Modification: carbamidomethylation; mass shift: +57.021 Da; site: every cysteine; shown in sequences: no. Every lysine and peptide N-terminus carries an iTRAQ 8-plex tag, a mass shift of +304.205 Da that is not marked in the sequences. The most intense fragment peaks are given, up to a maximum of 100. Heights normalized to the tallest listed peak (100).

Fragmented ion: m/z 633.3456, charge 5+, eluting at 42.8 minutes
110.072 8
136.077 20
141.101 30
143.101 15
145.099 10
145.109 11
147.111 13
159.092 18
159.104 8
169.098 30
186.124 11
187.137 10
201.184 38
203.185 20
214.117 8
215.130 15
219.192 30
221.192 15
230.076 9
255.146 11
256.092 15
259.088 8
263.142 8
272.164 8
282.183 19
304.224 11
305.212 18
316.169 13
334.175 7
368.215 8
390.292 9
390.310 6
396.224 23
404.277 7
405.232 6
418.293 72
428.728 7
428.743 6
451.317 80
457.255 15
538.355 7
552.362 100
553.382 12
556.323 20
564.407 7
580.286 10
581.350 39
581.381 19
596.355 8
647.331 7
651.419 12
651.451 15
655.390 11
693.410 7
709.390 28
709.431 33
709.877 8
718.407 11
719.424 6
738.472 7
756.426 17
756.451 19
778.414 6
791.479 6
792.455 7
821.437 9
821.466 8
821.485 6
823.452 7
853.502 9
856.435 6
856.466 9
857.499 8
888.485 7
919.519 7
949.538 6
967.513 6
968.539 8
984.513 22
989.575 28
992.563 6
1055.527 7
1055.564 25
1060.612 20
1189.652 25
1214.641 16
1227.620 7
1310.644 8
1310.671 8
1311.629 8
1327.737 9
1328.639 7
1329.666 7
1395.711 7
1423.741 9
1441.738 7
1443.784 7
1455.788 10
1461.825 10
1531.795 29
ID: LYQM(ox)QAN(deam)GTLLFPAINVNDSVTK
Match confidence: good
Theoretical neutral mass: 3161.6892 Da
Precursor error: +0.8 ppm
Matched intensity: 39%
Backbone bonds with an ion: 14 of 22
Source protein: Adenosylhomocysteinase (Ahy_B03g061767, A0A444ZRU7)
Residues: 213-235
Identified fragments: imm Y at 136.08 | int(PAI) at 282.18 | whole tag at 305.21 | int(FPA) at 316.17 | int(PAIN) at 396.22 | b1 at 418.29 | y1 at 451.32 | y2 at 552.36 | b2 at 581.35 | b3 at 709.43 | y4 at 738.47 | b4-CH4SO at 792.46 | y5 at 853.50 | b4 at 856.47 | y6-H2O at 949.54 | y15++ at 968.54 | b5 at 984.51 | b6 at 1055.56 | b8 at 1227.62 | b9-H2O at 1310.64 | b9-NH3 at 1311.63 | b9 at 1328.64 | b10-H2O at 1423.74 | b10 at 1441.74 | y11-H2O at 1443.78 | y11 at 1461.83

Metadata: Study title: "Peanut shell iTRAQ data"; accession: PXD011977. Sample: Arachis hypogaea. Enzyme: trypsin. The mass spectrometer was TripleTOF 5600.